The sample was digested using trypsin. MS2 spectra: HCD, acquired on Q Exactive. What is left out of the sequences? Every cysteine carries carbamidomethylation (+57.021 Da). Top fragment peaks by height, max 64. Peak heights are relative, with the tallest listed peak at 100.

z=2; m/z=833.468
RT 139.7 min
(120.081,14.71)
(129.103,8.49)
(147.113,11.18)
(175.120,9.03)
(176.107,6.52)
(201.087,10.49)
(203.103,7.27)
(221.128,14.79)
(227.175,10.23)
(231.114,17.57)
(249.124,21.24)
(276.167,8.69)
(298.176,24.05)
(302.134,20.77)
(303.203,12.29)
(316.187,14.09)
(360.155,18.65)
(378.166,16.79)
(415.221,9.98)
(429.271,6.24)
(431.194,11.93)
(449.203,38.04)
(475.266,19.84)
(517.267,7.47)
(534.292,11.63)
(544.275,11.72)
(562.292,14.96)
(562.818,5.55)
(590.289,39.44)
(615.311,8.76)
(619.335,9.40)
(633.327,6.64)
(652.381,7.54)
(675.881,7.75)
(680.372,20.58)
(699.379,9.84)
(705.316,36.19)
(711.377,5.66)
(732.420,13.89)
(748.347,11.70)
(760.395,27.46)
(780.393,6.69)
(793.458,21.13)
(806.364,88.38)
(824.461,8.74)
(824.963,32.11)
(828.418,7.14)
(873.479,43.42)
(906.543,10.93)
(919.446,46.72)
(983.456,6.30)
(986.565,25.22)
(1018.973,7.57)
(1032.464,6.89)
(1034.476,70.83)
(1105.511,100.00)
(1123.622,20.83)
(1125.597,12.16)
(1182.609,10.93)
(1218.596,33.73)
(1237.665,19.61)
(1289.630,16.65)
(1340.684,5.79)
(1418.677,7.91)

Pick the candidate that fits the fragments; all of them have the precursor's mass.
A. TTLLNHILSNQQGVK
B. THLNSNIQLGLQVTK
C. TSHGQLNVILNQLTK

The peptide is TTLLNHILSNQQGVK (A). Counting the matched b and y ions gives 16 for A, 2 for B and 1 for C.

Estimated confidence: 99%
Matched peaks: y8 (873.479); y7 (760.395); y9 (986.565); b3-H2O (298.176); b7 (793.458); y10 (1123.622); b6 (680.372); y11 (1237.665); b3 (316.187); y13++ (732.420); y3 (303.203); y1 (147.113); b8 (906.543); y11++ (619.335); prec-H2O++ (824.461); y1-H2O (129.103); y12++ (675.881); a6 (652.381); b2 (203.103); b4 (429.271)